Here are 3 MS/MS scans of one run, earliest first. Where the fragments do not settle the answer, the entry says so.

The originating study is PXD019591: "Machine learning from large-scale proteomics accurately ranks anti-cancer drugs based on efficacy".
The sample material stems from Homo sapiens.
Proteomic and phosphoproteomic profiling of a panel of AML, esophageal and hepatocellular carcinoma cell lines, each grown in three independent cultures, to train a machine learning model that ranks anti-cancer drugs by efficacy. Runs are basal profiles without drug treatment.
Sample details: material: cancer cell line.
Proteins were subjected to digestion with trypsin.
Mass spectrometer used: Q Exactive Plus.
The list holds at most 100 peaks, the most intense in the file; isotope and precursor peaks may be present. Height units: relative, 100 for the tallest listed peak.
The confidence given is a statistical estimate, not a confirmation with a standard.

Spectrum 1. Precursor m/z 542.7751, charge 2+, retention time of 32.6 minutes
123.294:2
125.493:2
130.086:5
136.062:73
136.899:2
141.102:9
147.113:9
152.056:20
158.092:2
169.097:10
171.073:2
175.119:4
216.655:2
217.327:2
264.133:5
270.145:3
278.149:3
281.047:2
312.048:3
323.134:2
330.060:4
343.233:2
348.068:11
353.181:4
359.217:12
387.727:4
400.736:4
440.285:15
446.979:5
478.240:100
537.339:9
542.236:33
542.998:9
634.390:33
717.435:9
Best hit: APTT[+79.9663]PPPPVK [99%]
Backbone bonds with an ion: 7 of 9
Termini: one end was not made by the enzyme
Order not fixed by the main ion series: A1-P2, P8-V9
Peak labels: y6 = 634.390; y4 = 440.285; y7-H3PO4 2+ = 359.217; b2 = 169.097; y1 = 147.113; a2 = 141.102; y5 = 537.339; y1-NH3 = 130.086; b4-H3PO4 = 353.181; b3 = 270.145; y3 = 343.233

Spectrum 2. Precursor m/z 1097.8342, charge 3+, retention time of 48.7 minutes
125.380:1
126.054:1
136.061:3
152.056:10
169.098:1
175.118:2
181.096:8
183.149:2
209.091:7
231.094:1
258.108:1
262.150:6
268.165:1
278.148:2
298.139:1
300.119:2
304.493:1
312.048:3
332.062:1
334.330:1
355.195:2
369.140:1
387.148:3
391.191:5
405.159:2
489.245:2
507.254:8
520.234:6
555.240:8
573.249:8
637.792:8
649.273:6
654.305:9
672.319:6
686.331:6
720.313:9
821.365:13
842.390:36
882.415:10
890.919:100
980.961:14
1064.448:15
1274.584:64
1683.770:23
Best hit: VSSTESVIQSNTPT[+79.9663]PPPSQPLNETAEEESR [40%] / VS[+79.9663]STESVIQSNTPTPPPSQPLNETAEEESR [15%] / VSSTESVIQSNT[+79.9663]PTPPPSQPLNETAEEESR [10%] / VSSTES[+79.9663]VIQSNTPTPPPSQPLNETAEEESR [10%] / another sequence or form [25%]
The peaks do not settle the modification site.
Peak labels (first sequence): y16 2+ = 890.919; y11 = 1274.584; y15 2+ = 842.390; y15 = 1683.770; y9 = 1064.448; y18-H3PO4 2+ = 980.961; y7 = 821.365; y16-NH3 2+ = 882.415; y6 = 720.313; int. PPPSQ = 507.254; y11 2+ = 637.792; b6-H2O = 573.249; y4 = 520.234; b7-H2O = 672.319; y2 = 262.150; y5 = 649.273; y3 = 391.191; int. SSTE = 405.159; y1 = 175.118; int. TE = 231.094; b2-H2O = 169.098

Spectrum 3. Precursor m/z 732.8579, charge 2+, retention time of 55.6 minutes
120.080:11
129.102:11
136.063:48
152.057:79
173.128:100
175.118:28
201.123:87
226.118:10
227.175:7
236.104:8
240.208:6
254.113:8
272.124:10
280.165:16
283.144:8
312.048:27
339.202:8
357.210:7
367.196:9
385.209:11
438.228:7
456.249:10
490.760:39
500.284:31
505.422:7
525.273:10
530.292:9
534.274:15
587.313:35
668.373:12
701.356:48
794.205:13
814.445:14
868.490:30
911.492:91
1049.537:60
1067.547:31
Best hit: SIVSS[+79.9663]PLNSPLDR [95%] / SIVS[+79.9663]SPLNSPLDR [5%]
The peaks do not settle the modification site.
Backbone bonds with an ion: 7 of 12
Termini: one end was not made by the enzyme
Order not fixed by the main ion series: S1-I2, V3-S5, P10-D12
Peak labels (first sequence): a2 = 173.128; y8 = 911.492; b2 = 201.123; y6 = 701.356; y9-H3PO4 2+ = 490.760; y5 = 587.313; y4 = 500.284; y10-H3PO4 = 1067.547; y1 = 175.118; y10-H3PO4 2+ = 534.274; y7 = 814.445; y8 2+ = 456.249